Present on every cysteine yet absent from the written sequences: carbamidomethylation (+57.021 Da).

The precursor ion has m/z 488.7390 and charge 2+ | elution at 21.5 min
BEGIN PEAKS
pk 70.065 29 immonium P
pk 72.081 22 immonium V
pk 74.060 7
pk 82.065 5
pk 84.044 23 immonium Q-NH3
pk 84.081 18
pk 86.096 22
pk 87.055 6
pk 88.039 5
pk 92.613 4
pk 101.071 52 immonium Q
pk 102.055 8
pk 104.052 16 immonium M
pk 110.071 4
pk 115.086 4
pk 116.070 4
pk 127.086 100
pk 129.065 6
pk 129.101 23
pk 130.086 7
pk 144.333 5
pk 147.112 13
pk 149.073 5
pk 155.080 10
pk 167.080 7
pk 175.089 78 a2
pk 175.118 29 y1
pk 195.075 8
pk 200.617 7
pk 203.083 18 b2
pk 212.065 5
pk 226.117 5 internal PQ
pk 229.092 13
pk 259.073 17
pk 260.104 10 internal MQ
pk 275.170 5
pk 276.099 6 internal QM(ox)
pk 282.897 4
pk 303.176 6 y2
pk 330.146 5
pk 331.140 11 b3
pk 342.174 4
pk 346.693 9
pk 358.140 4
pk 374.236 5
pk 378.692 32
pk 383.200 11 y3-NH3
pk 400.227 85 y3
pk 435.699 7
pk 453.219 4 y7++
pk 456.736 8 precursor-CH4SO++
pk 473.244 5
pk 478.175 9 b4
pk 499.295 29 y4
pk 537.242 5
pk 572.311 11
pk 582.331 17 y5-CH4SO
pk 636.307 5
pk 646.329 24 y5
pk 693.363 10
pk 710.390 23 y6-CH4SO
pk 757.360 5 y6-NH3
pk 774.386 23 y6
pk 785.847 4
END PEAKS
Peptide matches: {"AMQM(ox)VPQR": "99%"}
Modified residues: oxidation on M4
Formula: C39H69N13O12S2
Calculated mass: 975.4630 Da
Precursor error: +0.5 ppm
Cleavages seen: 7 of 7
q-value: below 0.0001
Protein match: Actinin alpha 4 (ACTN4, A0A671W9K9)
Residues: 682-689
Protein's organism: Sparus aurata
Measured neutral mass: 975.463 Da
Order not fixed by the main ion series: none

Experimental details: Sample origin: Sparus aurata. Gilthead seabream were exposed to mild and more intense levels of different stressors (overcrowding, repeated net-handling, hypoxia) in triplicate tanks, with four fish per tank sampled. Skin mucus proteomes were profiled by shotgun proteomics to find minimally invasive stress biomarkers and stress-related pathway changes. Experimental condition: material: skin mucus; treatment: hypoxia. Proteins were digested with trypsin. Instrument of acquisition: Q Exactive.